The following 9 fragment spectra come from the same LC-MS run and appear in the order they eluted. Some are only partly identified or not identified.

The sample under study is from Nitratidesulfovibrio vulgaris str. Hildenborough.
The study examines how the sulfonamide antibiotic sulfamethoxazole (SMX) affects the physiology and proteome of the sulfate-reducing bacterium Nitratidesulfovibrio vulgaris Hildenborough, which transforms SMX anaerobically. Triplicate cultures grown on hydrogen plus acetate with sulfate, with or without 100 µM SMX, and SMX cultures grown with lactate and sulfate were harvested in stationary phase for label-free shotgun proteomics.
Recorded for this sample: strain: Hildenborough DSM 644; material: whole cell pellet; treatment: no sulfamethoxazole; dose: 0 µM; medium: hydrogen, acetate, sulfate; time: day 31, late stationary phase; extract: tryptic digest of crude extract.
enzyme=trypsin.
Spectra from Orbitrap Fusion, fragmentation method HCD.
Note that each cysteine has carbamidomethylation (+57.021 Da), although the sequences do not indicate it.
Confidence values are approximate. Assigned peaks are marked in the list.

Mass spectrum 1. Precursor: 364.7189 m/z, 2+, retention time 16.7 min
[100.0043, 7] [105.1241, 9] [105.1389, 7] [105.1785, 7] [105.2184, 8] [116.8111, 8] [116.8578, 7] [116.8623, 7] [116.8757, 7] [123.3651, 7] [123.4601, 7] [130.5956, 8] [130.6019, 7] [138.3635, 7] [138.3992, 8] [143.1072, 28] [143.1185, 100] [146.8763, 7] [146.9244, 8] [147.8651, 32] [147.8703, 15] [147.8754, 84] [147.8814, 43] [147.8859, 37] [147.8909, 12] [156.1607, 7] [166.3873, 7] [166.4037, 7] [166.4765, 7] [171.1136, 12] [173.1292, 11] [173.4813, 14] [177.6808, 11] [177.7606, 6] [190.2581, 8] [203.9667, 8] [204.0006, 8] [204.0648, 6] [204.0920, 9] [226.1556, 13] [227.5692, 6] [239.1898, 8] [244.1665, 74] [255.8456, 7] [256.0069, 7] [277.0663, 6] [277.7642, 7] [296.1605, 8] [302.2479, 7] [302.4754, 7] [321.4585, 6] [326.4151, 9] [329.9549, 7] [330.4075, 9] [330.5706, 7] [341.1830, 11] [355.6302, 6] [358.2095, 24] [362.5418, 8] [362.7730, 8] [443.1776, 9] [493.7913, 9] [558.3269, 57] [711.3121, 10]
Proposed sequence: no peptide assigned

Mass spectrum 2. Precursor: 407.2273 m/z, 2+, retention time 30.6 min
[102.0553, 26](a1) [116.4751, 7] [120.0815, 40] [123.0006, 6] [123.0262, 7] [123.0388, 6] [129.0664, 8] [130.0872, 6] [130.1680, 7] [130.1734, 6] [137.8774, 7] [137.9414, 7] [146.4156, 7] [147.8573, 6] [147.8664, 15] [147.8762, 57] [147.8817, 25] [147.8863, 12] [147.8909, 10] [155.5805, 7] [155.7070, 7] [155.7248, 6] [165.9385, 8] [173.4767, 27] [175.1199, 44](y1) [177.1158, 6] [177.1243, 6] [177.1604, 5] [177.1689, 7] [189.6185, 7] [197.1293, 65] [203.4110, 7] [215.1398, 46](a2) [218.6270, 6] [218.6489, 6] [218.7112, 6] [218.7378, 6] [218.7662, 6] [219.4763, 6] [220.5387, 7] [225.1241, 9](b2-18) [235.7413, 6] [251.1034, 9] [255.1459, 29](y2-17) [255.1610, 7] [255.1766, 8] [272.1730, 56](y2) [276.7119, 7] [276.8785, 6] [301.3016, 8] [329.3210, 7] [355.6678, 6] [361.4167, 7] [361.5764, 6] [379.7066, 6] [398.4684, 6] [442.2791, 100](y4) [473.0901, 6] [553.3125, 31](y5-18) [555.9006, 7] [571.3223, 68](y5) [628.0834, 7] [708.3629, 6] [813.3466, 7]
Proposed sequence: EIEGLPR
Confidence in the match: toss-up
Runners-up: ELEGLPR (long shot)
Mass alone cannot separate the I and L versions.

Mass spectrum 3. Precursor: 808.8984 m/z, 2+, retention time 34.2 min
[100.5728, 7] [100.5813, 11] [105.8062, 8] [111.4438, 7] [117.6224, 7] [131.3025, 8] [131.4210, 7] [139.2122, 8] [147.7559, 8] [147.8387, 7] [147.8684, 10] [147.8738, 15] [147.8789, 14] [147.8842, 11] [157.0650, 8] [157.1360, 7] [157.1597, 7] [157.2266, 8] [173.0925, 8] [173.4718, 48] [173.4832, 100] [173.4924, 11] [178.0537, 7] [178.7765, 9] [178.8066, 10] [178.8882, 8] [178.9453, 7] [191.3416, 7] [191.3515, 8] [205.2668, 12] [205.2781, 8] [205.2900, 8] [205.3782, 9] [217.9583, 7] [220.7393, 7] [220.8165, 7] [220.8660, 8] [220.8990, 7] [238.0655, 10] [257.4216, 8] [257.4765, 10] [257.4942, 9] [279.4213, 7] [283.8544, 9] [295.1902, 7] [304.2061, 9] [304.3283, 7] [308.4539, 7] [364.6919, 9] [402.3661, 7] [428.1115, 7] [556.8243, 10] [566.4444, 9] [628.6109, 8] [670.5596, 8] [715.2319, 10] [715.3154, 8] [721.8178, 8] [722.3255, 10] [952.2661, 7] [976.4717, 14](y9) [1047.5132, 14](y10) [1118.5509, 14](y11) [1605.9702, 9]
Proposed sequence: GLAEQAATSSVSPENR
Confidence in the match: toss-up

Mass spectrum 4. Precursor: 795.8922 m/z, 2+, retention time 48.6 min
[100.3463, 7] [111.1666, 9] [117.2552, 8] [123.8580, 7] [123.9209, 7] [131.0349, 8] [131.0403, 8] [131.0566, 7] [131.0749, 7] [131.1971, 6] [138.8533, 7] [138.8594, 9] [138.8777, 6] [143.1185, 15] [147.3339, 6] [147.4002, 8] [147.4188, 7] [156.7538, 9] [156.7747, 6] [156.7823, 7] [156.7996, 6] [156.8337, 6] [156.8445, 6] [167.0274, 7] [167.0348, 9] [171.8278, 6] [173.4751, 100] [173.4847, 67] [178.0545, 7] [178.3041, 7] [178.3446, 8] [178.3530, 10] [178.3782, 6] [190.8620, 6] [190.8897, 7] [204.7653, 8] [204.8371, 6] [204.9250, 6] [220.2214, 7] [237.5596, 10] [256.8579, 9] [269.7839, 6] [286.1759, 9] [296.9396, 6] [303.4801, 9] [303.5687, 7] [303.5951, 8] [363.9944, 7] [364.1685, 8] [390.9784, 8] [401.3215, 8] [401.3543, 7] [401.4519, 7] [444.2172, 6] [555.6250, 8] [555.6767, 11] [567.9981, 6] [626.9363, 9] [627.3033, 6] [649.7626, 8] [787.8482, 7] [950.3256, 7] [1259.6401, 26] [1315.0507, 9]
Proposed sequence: no peptide assigned

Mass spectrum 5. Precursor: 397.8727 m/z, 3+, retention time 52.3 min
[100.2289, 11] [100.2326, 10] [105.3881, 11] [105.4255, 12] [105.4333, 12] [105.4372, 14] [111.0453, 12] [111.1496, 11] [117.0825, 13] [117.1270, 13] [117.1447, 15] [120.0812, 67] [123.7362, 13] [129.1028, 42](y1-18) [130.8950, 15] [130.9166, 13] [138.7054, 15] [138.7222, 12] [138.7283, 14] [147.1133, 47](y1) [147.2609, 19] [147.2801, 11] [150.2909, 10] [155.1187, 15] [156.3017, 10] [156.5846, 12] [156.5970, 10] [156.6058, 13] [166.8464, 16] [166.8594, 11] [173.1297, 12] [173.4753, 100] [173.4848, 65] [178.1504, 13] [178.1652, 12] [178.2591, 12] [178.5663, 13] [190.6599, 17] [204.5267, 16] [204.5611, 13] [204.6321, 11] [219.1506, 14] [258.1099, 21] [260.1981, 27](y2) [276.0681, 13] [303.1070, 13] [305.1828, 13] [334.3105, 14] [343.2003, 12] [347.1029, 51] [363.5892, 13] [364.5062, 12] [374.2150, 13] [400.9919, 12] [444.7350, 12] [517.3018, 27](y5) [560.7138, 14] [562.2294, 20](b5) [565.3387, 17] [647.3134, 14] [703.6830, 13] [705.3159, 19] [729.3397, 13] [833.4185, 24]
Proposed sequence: SKCDAIAADIK
Confidence in the match: likely

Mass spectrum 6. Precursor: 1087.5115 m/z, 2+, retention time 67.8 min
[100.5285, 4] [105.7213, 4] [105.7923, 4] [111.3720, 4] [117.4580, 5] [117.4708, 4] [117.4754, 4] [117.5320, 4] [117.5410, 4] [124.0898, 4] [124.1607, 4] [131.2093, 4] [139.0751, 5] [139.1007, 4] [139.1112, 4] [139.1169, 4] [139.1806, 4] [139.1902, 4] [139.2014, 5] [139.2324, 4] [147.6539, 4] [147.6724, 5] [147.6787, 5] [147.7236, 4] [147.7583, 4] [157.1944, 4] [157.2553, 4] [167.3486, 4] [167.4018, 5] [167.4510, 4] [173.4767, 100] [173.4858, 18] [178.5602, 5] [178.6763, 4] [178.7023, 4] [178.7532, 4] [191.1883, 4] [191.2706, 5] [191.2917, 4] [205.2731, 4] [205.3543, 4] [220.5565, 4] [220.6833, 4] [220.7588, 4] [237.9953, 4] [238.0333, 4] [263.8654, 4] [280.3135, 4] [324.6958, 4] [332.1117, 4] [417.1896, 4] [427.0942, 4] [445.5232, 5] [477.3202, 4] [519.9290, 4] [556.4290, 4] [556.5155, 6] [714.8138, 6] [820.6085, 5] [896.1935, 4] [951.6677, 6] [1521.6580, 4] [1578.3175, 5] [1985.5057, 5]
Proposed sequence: not identified

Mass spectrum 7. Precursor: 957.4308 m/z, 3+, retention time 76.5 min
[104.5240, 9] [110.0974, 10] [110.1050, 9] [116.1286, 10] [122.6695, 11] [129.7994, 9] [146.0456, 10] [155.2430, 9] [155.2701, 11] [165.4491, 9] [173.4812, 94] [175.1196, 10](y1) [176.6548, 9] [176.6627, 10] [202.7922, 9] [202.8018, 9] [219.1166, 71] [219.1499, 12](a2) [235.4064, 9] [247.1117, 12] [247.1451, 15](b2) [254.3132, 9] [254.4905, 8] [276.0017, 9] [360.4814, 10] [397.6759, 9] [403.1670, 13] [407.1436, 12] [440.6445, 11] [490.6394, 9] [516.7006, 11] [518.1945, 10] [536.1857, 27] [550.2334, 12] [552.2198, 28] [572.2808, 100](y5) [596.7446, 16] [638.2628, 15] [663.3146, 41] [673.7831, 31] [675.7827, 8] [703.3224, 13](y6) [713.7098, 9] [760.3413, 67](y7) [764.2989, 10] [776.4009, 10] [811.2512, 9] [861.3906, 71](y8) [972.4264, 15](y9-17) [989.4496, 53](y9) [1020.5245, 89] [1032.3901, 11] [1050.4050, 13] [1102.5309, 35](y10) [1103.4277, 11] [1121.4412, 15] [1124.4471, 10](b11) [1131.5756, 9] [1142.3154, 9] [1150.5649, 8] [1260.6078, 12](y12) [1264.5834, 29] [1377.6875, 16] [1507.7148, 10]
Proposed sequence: FVPGGGTDYDDATAATASALQTGMPNADR
Confidence in the match: very likely
Another precursor seems to contribute: M[Oxidation]VCELDEPFILCNEK (2+, m/z 956.93): 247.1117 is b2; 407.1436 is b3; 536.1857 is b4; 550.2334 is y4; 663.3146 is y5; 764.2989 is b6; 776.4009 is y6; 1020.5245 is y8; 1264.5834 is y10

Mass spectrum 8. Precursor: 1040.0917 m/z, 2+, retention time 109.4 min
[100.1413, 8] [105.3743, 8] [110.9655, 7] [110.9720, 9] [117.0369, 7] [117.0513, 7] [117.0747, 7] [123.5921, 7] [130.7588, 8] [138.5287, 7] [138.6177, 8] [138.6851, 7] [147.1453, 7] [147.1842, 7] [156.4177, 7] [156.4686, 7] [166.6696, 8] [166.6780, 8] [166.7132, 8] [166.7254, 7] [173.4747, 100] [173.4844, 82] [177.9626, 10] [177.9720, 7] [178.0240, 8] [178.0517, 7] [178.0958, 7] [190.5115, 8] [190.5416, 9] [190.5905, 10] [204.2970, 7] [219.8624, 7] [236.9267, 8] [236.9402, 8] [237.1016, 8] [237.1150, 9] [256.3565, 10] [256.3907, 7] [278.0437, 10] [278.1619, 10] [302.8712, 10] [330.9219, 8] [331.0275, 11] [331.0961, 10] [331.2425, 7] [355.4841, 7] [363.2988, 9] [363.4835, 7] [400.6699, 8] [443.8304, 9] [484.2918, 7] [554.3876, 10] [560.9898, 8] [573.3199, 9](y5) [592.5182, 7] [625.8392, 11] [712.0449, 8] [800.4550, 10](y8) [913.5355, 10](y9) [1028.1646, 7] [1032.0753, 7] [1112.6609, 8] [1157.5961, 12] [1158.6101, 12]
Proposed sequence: GVGVLTAQQAIQLGAVGPMLR
Confidence in the match: toss-up

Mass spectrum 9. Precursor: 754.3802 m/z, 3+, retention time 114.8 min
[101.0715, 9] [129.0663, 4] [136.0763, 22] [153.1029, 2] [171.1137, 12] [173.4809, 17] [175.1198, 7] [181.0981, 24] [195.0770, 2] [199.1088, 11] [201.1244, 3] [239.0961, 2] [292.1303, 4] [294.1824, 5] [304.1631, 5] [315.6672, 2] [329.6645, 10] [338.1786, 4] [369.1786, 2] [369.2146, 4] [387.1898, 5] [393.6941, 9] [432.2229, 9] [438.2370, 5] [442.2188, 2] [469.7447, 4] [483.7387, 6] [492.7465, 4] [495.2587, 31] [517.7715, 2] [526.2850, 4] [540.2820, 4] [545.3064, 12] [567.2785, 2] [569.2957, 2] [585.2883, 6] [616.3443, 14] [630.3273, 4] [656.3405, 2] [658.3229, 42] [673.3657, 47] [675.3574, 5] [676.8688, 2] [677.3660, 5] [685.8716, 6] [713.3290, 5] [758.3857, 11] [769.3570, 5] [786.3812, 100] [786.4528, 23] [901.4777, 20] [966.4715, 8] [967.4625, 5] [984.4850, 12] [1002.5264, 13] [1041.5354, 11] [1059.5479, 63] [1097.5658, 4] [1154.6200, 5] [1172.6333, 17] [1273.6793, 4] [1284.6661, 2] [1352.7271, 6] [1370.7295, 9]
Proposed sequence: not identified